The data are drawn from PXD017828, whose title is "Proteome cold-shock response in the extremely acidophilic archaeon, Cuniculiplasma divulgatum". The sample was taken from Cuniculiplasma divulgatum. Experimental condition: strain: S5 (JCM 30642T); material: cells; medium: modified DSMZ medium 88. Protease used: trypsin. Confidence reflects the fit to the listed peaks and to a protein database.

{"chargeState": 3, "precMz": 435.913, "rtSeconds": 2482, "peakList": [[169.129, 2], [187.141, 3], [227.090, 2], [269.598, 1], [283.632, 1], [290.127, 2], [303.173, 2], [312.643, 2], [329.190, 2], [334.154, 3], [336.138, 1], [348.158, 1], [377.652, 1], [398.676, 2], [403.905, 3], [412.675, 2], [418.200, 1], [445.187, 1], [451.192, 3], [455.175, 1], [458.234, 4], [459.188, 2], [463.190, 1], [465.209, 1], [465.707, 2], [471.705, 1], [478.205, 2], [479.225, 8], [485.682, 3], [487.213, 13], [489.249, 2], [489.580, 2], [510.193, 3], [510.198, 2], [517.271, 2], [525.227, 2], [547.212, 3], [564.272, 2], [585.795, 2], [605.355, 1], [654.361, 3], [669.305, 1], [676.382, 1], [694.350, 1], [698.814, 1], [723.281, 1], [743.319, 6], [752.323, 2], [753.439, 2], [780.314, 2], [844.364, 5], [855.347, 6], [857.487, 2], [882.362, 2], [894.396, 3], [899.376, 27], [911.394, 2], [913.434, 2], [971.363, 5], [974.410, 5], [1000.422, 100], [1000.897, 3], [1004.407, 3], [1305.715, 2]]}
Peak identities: 187.141 (a2); 303.173 (y2); 517.271 (y4); 1305.715 (prec); 857.487 (y8); 676.382 (b7); 418.200 (y3)
Possible sequences:
1) LTPHGGIIVDQR - 0.90
Mods: none; Calculated mass: 1304.7201 Da; Protein match: Oxidoreductase (CPM_0352, A0A1N5SWW2); Taxon: Cuniculiplasma divulgatum; Observed mass: 1304.717 Da; Order not fixed by the main ion series: L1-H4, G5-I7, Q11-R12